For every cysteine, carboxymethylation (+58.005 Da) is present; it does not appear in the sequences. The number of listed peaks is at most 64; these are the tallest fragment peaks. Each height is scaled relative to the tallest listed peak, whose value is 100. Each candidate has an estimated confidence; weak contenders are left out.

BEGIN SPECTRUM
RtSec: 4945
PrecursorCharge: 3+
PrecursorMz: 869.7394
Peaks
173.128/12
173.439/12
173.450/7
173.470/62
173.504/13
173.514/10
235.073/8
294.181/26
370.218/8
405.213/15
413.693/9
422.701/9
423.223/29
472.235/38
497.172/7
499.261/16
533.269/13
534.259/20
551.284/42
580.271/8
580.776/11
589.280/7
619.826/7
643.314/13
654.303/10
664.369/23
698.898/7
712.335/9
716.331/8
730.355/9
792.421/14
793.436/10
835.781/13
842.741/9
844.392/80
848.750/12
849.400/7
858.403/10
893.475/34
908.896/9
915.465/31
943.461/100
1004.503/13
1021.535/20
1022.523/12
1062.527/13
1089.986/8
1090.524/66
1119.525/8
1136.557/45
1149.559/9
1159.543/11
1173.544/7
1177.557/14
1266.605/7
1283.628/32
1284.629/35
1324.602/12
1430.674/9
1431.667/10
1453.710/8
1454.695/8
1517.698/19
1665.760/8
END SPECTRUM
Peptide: RAAAEGSSNVFSM[Oxidation]FDQTQIQEFK
Reliability: high
Modified residues: oxidation on M13; Theoretical neutral mass: 2606.2071 Da; Error: -4.1 ppm; Intensity explained: 75%; Bonds covered: 17 of 22; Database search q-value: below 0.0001; Measured neutral mass: 2606.196 Da; Residues whose order the peaks leave open: R1-A4, G6-S7, F22-K23
Annotated peaks: int. SM[Oxidation] = 235.073, y2 = 294.181, b4 = 370.218, y3-H2O = 405.213, b9-H2O^2 = 413.693, b9^2 = 422.701, y3 = 423.223, b10^2 = 472.235, int. SM[Oxidation]FD = 497.172, b5 = 499.261, y4-H2O = 533.269, y4-NH3 = 534.259, y4 = 551.284, b12-H2O^2 = 580.271, b12-NH3^2 = 580.776, b12^2 = 589.280, b7 = 643.314, y5 = 664.369, b8-H2O = 712.335, b8 = 730.355, y6 = 792.421, b9 = 844.392, y7 = 893.475, a10 = 915.465, b10 = 943.461, y8-NH3 = 1004.503, y8 = 1021.535, b11 = 1090.524, y19^2 = 1119.525, y9 = 1136.557, b12-H2O = 1159.543, b12 = 1177.557, y10-NH3 = 1266.605, y10 = 1283.628, y10 iso1 = 1284.629, b13 = 1324.602, y11 = 1430.674, y11 iso1 = 1431.667, y12 = 1517.698

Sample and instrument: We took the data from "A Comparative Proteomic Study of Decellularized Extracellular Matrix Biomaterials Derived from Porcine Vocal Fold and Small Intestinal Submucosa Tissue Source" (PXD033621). The biological material was derived from Sus scrofa. Recorded for this sample: material: vocal fold; treatment: native (not decellularized). The protease here was trypsin. Instrument of acquisition: Orbitrap Fusion.